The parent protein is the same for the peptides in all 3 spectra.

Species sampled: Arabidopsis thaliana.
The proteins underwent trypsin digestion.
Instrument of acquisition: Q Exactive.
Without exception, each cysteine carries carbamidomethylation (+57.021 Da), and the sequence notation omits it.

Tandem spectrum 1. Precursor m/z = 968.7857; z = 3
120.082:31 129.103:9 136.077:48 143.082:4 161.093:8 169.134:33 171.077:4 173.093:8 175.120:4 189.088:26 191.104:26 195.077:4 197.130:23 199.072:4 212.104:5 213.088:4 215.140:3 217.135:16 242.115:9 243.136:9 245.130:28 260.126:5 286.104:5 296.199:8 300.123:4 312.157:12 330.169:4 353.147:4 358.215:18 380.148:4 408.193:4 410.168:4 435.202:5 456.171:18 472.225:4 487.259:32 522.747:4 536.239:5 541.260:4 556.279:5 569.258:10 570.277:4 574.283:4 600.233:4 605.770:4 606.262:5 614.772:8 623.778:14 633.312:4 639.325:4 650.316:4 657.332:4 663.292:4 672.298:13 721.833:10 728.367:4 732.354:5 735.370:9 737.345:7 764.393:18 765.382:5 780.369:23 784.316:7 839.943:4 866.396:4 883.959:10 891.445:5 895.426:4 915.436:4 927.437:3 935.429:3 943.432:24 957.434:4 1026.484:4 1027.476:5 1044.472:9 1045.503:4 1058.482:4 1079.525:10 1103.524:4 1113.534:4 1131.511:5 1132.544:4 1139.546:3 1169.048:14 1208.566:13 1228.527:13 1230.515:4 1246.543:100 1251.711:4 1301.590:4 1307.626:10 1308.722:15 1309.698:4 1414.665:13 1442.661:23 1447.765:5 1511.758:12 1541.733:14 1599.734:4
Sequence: YDRPTFYTSDPVVGYTDYPFLESTA
Confidence in the match: 0.99
Annotation: 1246.543 b10, 136.077 imm(Y), 169.134 internal PV-CO, 487.259 internal PFLE, 120.082 imm(F), 245.130 internal PF, 189.088 internal TS, 191.104 y2, 943.432 b7, 1442.661 b12, 197.130 internal PV, 780.369 b6, 358.215 internal PFL, 764.393 y7, 217.135 internal PF-CO, 623.778 b10²⁺, 1541.733 b13, 672.298 b11²⁺, 1228.527 b10-H2O, 1414.665 a12, 312.157 internal DPV, 721.833 b12²⁺, 243.136 internal LE, 1044.472 b8, 296.199 internal PVV, 614.772 b10-H2O²⁺, 161.093 internal TS-CO, 173.093 y2-H2O, 260.126 y3-H2O, 435.202 b3, 1131.511 b9, 171.077 internal TS-H2O, 330.169 internal LES, 663.292 b11-H2O²⁺, 380.148 internal YTD, 1026.484 b8-H2O, 1103.524 a9, 213.088 internal DP, 408.193 internal YPF, 915.436 a7, 472.225 b7²⁺, 522.747 b8²⁺, 927.437 y8, 215.140 internal LE-CO

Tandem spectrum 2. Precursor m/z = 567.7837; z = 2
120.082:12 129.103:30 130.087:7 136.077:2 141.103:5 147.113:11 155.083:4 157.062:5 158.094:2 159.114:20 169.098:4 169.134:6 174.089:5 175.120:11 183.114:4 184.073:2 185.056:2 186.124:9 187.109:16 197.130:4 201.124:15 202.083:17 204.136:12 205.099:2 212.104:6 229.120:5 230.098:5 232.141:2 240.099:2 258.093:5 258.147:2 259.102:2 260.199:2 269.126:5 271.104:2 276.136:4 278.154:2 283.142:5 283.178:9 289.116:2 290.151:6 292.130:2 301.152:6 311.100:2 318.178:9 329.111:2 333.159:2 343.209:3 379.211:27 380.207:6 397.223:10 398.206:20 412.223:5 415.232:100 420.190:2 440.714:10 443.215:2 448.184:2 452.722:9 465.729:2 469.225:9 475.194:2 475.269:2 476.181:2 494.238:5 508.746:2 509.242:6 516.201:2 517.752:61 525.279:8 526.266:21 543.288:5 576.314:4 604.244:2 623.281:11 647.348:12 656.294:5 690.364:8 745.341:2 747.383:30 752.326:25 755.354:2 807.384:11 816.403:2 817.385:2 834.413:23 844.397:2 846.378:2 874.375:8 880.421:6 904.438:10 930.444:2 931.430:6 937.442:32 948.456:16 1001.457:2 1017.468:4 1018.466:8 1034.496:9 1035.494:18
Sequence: VSNSGFQPNGK
Confidence in the match: 0.99
Annotation: 415.232 y4, 129.103 y1-H2O, 747.383 y7, 834.413 y8, 526.266 y5-NH3, 159.114 a2, 398.206 y4-NH3, 1035.494 y10, 202.083 internal SN, 187.109 b2, 948.456 y9, 120.082 imm(F), 204.136 y2, 147.113 y1, 397.223 y4-H2O, 186.124 y2-H2O, 318.178 y3, 690.364 y6, 1018.466 y10-NH3, 130.087 y1-NH3, 509.242 y10-H2O²⁺, 931.430 b9, 212.104 internal PN, 301.152 b3, 543.288 y5, 283.142 b3-H2O, 174.089 internal SN-CO, 269.126 internal PNG, 169.098 b2-H2O, 276.136 internal FQ, 1017.468 y10-H2O, 816.403 y8-H2O, 289.116 internal SNS, 184.073 internal SN-H2O, 817.385 b8, 420.190 internal SGFQ, 465.729 y9-H2O²⁺, 333.159 internal GFQ, 205.099 internal GF, 271.104 internal SNS-H2O, 930.444 y9-H2O, 292.130 internal SGF

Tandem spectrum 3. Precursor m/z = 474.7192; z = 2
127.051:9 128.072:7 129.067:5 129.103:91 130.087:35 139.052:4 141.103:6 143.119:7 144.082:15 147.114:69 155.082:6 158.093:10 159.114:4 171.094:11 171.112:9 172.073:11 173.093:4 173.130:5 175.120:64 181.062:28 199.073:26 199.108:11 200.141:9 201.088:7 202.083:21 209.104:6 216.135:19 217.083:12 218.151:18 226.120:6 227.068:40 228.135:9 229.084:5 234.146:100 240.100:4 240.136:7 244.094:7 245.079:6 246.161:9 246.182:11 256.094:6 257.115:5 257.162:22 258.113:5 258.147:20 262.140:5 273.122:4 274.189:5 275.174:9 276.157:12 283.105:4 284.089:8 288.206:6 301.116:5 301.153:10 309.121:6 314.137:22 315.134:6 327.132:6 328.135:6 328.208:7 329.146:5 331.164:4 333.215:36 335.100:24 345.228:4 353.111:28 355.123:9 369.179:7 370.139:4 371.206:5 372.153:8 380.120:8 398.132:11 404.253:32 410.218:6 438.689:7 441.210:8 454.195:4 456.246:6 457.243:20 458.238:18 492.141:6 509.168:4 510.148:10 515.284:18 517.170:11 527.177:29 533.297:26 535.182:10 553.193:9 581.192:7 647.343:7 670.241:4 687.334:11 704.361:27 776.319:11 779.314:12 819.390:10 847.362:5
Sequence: EDGNEAVSK
Confidence in the match: 0.99
Annotation: 234.146 y2, 129.103 y1-H2O, 147.114 y1, 227.068 b2-H2O, 333.215 y3, 130.087 y1-NH3, 404.253 y4, 527.177 b5-H2O, 704.361 y7, 533.297 y5, 258.147 y5-H2O²⁺, 216.135 y2-H2O, 515.284 y5-H2O, 217.083 a2, 687.334 y7-NH3, 398.132 b4-H2O, 819.390 y8, 284.089 b3-H2O, 372.153 internal GNEA, 647.343 y6, 315.134 internal NEA, 245.079 b2, 301.116 internal GNE, 283.105 internal GNE-H2O

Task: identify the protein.
12-oxophytodienoate reductase 1 (OPR1, Q8LAH7).

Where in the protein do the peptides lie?
VSNSGFQPNGK (113-123), EDGNEAVSK (309-317), YDRPTFYTSDPVVGYTDYPFLESTA (348-372).

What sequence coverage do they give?
They cover 12% of the protein, 45 of its 372 residues.